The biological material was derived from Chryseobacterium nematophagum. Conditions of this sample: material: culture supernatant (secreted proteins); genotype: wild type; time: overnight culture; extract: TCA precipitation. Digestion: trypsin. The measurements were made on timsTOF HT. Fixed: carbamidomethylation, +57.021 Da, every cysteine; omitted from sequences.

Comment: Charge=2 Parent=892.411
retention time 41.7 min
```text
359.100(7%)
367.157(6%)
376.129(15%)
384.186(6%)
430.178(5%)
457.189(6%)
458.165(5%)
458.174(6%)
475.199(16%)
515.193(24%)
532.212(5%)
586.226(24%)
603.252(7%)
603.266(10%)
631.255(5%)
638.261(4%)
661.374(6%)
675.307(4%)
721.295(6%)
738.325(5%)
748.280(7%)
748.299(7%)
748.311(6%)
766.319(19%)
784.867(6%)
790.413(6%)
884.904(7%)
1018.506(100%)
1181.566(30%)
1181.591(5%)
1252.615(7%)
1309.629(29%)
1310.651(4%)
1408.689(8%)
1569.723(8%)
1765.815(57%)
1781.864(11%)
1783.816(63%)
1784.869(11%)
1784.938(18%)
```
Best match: QSCVGAYPMECLQIK [99%]
Modifications: only the fixed ones
Chemical formula: C75H122N20O24S3
Monoisotopic mass: 1782.8103 Da
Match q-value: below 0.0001
Observed mass: 1782.807 Da
Fragment assignments:
| m/z | ion |
|---|---|
| 1018.506 | y(8)+ |
| 1783.816 | prec+ |
| 1181.566 | y(9)+ |
| 1309.629 | y(11)+ |
| 586.226 | b(6)-NH3+ |
| 515.193 | b(5)-NH3+ |
| 766.319 | b(7)+ |
| 475.199 | b(4)+ |
| 376.129 | b(3)+ |
| 1408.689 | y(12)+ |
| 359.100 | b(3)-NH3+ |
| 1252.615 | y(10)+ |
| 603.252 | b(6)+ |
| 748.311 | b(7)-H2O+ |
| 784.867 | y(13)++ |
| 457.189 | b(4)-H2O+ |
| 458.174 | b(4)-NH3+ |
| 790.413 | y(6)+ |
| 661.374 | y(5)+ |
| 738.325 | a(7)+ |
| 631.255 | internal PMECL |
| 532.212 | b(5)+ |